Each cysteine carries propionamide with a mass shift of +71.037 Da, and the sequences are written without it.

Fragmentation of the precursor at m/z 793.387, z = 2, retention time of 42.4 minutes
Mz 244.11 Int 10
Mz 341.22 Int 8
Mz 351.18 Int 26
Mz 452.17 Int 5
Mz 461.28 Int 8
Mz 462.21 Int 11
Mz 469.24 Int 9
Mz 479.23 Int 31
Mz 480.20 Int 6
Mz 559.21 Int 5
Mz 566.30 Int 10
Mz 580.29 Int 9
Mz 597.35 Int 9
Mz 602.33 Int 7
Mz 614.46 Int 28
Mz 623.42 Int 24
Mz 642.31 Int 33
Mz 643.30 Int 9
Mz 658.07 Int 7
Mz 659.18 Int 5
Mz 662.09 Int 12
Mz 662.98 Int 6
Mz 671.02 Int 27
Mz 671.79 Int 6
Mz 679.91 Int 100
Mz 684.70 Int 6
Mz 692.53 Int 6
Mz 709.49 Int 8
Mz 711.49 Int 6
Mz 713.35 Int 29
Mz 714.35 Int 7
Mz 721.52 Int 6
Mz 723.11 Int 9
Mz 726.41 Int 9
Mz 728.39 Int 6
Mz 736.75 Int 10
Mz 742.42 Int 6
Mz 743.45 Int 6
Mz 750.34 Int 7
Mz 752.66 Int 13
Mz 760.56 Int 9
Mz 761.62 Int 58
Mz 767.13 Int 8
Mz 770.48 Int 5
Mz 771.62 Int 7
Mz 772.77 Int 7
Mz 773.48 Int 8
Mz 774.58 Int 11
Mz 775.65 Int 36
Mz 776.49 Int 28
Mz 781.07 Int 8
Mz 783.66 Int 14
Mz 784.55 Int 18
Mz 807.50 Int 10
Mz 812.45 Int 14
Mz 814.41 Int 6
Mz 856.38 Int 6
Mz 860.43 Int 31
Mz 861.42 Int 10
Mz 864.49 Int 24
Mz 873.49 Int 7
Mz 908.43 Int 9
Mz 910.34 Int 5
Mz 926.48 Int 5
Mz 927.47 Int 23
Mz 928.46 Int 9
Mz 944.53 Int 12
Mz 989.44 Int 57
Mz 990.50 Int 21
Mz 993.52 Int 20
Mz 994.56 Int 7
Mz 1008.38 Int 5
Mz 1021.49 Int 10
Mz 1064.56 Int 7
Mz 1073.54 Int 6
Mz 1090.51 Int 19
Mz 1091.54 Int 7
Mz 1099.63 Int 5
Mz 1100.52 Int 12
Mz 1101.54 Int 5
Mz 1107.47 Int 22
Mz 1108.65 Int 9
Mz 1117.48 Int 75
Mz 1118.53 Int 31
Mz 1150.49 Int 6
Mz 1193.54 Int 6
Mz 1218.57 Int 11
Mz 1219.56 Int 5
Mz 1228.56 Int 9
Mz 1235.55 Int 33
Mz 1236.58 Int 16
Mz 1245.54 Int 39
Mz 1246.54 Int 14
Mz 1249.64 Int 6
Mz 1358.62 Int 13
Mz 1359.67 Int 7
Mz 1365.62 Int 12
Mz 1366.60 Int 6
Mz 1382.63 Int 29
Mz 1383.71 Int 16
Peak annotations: y3 +FGK 351.18, y4 +Q 479.23, y5 +Y 642.31, y6 +A 713.35, y7 +M[Oxidation] 860.43, y8 +E 989.44, y9 +Q 1117.48, y9^2 559.21, y10 +Q 1245.54, y10^2 623.42, y11 +L 1358.62, y11^2 679.91, y12^2 +N 736.75, b3 +LNL 341.22, b4 +Q 469.24, b5 +Q 597.35, b6 +E 726.41, b7 +M[Oxidation] 873.49, b8 +A 944.53, b9 +Y 1107.47, b10 +Q 1235.55, b11 +F 1382.63, y4-18 461.28, y4-17 462.21, y10-17 1228.56, b4-17 452.17, b5-17 580.29, b7-17 856.38, b8-18 926.48, b8-17 927.47, b9-17 1090.51, b10-17 1218.57, b11-17 1365.62, precursor-18^2 784.55, y4+i 480.20, y5+i 643.30, y6+i 714.35, y7+i 861.42, b8-17+i 928.46, y8+i 990.50, b9-17+i 1091.54, b9+i 1108.65, y9+i 1118.53, b10-17+i 1219.56, b10+i 1236.58, y10+i 1246.54, y11+i 1359.67, b11-17+i 1366.60, b11+i 1383.71
Top candidate: LNLQQEM[Oxidation]AYQFGK (confidence 99%)
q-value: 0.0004; Precursor neutral mass: 1584.759 Da; Residues the ladder does not order: G12-K13

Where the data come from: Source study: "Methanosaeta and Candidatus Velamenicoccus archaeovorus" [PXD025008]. Sample details: run type: fraction series; organism: Methanosaeta and Candidatus Velamenicoccus archaeovorus (enrichment culture); material: cells; medium: methanogenic medium with limonene as carbon source; fraction: gel slice 10. Enzymatic digestion was performed using trypsin. MS/MS on LTQ Orbitrap Velos, fragmentation by CID. Fragment tolerance: 0.5 m/z.